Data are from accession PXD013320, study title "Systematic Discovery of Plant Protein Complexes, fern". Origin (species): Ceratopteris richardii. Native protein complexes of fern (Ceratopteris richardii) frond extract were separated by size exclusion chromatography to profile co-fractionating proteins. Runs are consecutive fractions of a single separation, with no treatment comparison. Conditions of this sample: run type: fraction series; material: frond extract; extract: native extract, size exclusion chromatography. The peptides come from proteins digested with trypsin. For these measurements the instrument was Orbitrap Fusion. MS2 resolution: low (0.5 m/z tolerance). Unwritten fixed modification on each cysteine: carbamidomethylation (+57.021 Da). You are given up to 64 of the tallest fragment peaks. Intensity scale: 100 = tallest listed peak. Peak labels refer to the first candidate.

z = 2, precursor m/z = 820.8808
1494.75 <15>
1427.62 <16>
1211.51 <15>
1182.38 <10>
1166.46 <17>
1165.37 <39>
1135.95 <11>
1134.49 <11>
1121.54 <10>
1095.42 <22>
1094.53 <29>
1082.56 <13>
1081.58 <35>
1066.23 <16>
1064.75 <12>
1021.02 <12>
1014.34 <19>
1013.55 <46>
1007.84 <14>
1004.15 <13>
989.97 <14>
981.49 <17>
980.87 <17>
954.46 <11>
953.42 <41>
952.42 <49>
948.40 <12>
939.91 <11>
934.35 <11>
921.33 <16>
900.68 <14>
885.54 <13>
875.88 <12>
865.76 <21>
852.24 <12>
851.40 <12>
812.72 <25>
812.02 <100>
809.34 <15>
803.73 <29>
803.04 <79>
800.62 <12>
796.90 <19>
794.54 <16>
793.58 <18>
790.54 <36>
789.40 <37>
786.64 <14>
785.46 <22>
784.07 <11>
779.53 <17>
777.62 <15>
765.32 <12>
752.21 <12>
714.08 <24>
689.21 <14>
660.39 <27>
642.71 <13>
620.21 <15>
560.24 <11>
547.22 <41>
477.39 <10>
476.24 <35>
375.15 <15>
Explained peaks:
- p-H2O²⁺, 812.02
- y8, 952.42
- y5, 547.22
- b10, 1165.37
- y7, 789.40
- y9, 1081.58
- y4, 476.24
- b9, 1094.53
- y6, 660.39
- y12²⁺, 714.08
- b9 M+1, 1095.42
- b8, 981.49
- b10 M+1, 1166.46
- b13, 1494.75
- y3, 375.15
- b6, 689.21
- y9 M+1, 1082.56
- b7, 852.24
- b5, 560.24
- y4 M+1, 477.39
Peptide matches:
1. VDTDEEYELATDLK (secure, 99%)
Chemical formula: C70H109N15O30
Theoretical neutral mass: 1639.7465 Da
Precursor error: +0.3 ppm
Intensity explained: 42%
Bonds covered: 9 of 13
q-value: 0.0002
Source protein: Thioredoxin domain-containing protein (KP509_36G062900, A0A8T2QDT4)
Measured neutral mass: 1639.747 Da